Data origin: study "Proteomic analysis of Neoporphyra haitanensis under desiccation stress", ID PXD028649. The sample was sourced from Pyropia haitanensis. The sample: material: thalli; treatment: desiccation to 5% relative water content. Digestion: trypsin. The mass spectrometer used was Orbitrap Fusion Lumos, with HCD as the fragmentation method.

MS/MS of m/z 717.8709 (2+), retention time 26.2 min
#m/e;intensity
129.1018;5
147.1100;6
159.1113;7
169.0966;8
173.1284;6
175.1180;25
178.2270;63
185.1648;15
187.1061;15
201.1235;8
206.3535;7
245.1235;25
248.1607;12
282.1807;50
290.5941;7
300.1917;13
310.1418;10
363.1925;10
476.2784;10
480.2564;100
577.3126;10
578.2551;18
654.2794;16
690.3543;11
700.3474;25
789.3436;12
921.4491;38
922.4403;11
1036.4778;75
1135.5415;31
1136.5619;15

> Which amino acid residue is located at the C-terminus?
It is lysine (K).

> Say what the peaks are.
y1 +K (147.1100), y2 +T (248.1607), y3 +D (363.1925), y4 +I (476.2784), y5 +T (577.3126), y9 (921.4491), y10 +D (1036.4778), y11 +V (1135.5415), b2 +VS (187.1061), b3 +L (300.1917), y1-H2O (129.1018), b2-H2O (169.0966), b3-H2O (282.1807), a2 (159.1113), int(SL-CO) (173.1284), int(SL) (201.1235)

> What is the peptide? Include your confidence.
#1 VSLVDGGETTIDTK [very strong, 99%]